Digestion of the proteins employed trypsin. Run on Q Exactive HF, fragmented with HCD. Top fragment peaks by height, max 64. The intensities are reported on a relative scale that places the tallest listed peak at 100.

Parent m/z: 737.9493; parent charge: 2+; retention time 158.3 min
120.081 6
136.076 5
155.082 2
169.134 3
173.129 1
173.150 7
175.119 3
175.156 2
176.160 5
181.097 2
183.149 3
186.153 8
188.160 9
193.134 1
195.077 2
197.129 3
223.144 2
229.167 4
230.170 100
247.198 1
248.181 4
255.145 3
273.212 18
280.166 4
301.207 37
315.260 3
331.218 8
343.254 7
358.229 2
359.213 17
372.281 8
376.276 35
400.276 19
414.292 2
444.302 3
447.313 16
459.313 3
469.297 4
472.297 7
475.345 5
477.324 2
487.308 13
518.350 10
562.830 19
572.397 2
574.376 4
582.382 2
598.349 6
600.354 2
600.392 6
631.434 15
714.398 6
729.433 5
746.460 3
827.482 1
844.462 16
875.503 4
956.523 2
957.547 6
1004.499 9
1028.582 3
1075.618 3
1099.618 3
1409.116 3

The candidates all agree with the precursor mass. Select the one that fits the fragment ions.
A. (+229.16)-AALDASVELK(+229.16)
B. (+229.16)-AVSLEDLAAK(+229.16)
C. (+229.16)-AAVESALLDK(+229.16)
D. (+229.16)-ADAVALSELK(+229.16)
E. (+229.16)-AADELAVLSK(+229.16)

Select B ((+229.16)-AVSLEDLAAK(+229.16)). Matched b and y ions: 4 for A, 16 for B, 4 for C, 3 for D and 3 for E.

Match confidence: 0.99
Peak annotations: 230.17 [whole tag], 301.21 [b1], 376.28 [y1], 400.28 [b2], 273.21 [a1], 844.46 [b6], 447.31 [y2], 631.43 [y4], 487.31 [b3], 518.35 [y3], 372.28 [a2], 600.39 [b4], 957.55 [b7], 729.43 [b5], 469.30 [b3-H2O], 875.50 [y6], 1028.58 [b8], 1099.62 [b9], 746.46 [y5], 1075.62 [y8], 459.31 [a3], 572.40 [a4], 582.38 [b4-H2O]